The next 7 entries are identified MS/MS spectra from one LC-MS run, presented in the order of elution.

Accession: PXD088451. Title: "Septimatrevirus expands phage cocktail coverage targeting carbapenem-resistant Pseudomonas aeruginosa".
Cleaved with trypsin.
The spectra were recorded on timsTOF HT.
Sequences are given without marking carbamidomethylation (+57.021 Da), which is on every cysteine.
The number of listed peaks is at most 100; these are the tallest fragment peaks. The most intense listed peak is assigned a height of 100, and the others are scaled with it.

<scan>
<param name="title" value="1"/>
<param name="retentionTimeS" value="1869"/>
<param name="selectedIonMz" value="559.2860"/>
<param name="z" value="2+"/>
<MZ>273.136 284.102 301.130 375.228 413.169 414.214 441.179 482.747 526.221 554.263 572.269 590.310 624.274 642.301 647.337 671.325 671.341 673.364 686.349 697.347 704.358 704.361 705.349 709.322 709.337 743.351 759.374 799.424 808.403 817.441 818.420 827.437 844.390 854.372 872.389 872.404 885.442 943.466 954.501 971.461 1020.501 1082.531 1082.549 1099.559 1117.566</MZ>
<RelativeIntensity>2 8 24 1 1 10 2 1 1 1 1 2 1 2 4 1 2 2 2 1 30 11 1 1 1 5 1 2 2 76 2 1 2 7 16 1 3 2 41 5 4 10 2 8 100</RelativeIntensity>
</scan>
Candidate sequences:
- YHLGGNTEVK, 0.99
Explained intensity: 82%
Fragment assignments:
* 273.14 = a2+
* 301.13 = b2+
* 375.23 = y3+
* 414.21 = b3+
* 590.31 = y5+
* 642.30 = b6+
* 647.34 = y6+
* 686.35 = y7-H2O+
* 704.36 = y7+
* 743.35 = b7+
* 799.42 = y8-H2O+
* 817.44 = y8+
* 854.37 = b8-H2O+
* 872.39 = b8+
* 943.47 = a9+
* 954.50 = y9+
* 971.46 = b9+
* 1117.57 = precursor+

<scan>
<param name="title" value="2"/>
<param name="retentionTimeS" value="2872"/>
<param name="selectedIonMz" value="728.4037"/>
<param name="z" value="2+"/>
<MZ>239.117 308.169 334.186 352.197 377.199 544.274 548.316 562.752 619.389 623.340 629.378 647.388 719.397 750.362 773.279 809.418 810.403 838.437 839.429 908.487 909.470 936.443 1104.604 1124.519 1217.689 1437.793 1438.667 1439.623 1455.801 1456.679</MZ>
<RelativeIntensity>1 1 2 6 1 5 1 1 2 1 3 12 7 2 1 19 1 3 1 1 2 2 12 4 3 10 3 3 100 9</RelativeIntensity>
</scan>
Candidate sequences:
- HTLPVVPPAPNDAK, 0.90
Explained intensity: 79%
Fragment assignments:
* 239.12 = b2+
* 334.19 = b3-H2O+
* 352.20 = b3+
* 544.27 = y5+
* 548.32 = b5+
* 619.39 = a6+
* 629.38 = b6-H2O+
* 647.39 = b6+
* 719.40 = precursor-H2O++
* 809.42 = y8+
* 908.49 = y9+
* 1104.60 = y11+
* 1217.69 = y12+
* 1455.80 = precursor+

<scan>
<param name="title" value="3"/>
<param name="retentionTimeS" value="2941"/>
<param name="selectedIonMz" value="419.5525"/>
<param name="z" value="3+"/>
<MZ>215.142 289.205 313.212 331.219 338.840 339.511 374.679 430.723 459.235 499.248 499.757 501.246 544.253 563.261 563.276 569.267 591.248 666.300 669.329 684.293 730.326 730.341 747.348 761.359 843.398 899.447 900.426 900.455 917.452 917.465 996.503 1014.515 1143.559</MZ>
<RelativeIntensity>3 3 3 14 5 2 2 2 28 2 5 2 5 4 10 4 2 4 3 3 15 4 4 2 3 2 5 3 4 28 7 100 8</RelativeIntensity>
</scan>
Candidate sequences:
- LEPGIWDDRR, 0.99
Explained intensity: 83%
Fragment assignments:
* 215.14 = a2+
* 313.21 = y2-H2O+
* 331.22 = y2+
* 338.84 = y8+++
* 430.72 = y6++
* 459.24 = y7++
* 499.25 = y8-NH3++
* 544.25 = y4-NH3+
* 563.28 = y9-H2O++
* 730.33 = y5-NH3+
* 747.35 = y5+
* 899.45 = y7-H2O+
* 900.43 = y7-NH3+
* 917.47 = y7+
* 996.50 = y8-H2O+
* 1014.52 = y8+
* 1143.56 = y9+

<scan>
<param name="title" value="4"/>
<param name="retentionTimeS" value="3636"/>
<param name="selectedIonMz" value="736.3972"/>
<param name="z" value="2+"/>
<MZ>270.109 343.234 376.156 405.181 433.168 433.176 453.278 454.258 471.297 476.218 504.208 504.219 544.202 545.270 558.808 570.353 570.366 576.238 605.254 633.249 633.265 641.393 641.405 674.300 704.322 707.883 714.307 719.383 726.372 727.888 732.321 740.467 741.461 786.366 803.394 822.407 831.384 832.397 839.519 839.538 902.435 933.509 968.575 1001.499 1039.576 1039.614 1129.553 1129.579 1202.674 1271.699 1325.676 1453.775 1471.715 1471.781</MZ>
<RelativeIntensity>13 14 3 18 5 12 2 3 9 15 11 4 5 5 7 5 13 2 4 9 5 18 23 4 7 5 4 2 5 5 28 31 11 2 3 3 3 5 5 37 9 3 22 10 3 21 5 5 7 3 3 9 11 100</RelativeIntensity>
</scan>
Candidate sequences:
- GPDYAEVVAVQPVK, 0.99
Explained intensity: 72%
Fragment assignments:
* 270.11 = b3+
* 343.23 = y3+
* 433.17 = b4+
* 454.26 = y4-NH3+
* 471.30 = y4+
* 476.22 = a5+
* 504.21 = b5+
* 570.37 = y5+
* 605.25 = a6+
* 633.25 = b6+
* 641.39 = y6+
* 704.32 = a7+
* 707.88 = y13++
* 714.31 = b7-H2O+
* 727.89 = precursor-NH3++
* 732.32 = b7+
* 740.47 = y7+
* 803.39 = a8+
* 831.38 = b8+
* 839.54 = y8+
* 902.44 = b9+
* 968.58 = y9+
* 1001.50 = b10+
* 1039.61 = y10+
* 1129.55 = b11+
* 1202.67 = y11+
* 1325.68 = b13+
* 1471.78 = precursor+

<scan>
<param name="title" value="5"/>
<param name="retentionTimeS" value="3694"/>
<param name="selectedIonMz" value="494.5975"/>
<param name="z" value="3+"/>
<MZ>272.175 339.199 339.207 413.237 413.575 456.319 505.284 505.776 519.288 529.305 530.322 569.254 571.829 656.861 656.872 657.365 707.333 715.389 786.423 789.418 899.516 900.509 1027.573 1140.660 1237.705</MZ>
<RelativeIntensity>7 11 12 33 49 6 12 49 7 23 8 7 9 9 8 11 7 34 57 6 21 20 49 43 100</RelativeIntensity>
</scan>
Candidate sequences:
- DEPLQLAWEKPR, 0.99
Explained intensity: 66%
Fragment assignments:
* 272.18 = y2+
* 505.28 = y8-H2O++
* 505.78 = y8-NH3++
* 529.31 = y4+
* 715.39 = y5+
* 786.42 = y6+
* 899.52 = y7+
* 1027.57 = y8+
* 1140.66 = y9+
* 1237.71 = y10+

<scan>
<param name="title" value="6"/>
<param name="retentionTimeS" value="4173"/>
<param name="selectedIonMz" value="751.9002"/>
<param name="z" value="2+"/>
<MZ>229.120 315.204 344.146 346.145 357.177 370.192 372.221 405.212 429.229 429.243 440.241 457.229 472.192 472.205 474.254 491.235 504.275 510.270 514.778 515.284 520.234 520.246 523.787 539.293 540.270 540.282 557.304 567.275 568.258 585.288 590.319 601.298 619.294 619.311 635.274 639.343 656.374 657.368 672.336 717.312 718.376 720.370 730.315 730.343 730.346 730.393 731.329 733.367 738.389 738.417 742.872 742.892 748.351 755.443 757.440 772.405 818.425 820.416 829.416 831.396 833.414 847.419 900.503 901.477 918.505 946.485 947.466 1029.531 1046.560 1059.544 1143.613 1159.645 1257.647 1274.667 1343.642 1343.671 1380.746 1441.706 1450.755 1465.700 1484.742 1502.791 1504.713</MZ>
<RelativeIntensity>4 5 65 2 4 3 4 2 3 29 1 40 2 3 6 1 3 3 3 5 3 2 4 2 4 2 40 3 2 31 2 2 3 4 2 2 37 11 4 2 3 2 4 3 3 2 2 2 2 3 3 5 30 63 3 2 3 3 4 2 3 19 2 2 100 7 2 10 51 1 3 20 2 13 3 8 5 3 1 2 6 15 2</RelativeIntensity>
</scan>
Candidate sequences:
- DLDLQYVVQGGPAK, 0.99
Explained intensity: 81%
Fragment assignments:
* 229.12 = b2+
* 315.20 = y3+
* 344.15 = b3+
* 357.18 = internal DLQ
* 372.22 = y4+
* 405.21 = internal LQY
* 429.24 = y5+
* 457.23 = b4+
* 523.79 = y10++
* 540.28 = y6-NH3+
* 557.30 = y6+
* 567.28 = b5-H2O+
* 568.26 = b5-NH3+
* 585.29 = b5+
* 639.34 = y7-NH3+
* 656.37 = y7+
* 730.34 = b6-H2O+
* 731.33 = b6-NH3+
* 738.42 = y8-NH3+
* 742.89 = precursor-H2O++
* 748.35 = b6+
* 755.44 = y8+
* 829.42 = b7-H2O+
* 847.42 = b7+
* 901.48 = y9-NH3+
* 918.51 = y9+
* 946.49 = b8+
* 1029.53 = y10-NH3+
* 1046.56 = y10+
* 1159.65 = y11+
* 1257.65 = y12-NH3+
* 1274.67 = y12+
* 1502.79 = precursor+

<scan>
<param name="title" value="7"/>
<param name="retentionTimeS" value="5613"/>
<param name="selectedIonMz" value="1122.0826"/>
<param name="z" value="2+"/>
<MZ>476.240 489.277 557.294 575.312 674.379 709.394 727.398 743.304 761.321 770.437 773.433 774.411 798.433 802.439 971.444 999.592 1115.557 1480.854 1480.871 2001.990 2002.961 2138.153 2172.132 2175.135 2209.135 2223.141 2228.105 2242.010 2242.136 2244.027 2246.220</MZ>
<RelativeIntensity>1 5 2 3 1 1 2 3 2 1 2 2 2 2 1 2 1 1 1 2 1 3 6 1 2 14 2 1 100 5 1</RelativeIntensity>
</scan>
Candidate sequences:
- LQSIDGIAVDDWQQVVDSVR, 0.90
Explained intensity: 10%
Fragment assignments:
* 476.24 = y4+
* 557.29 = b5+
* 575.31 = y5+
* 674.38 = y6+
* 709.39 = b7-H2O+
* 727.40 = b7+
* 770.44 = a8+
* 798.43 = b8+
* 802.44 = y7+
* 2001.99 = y18+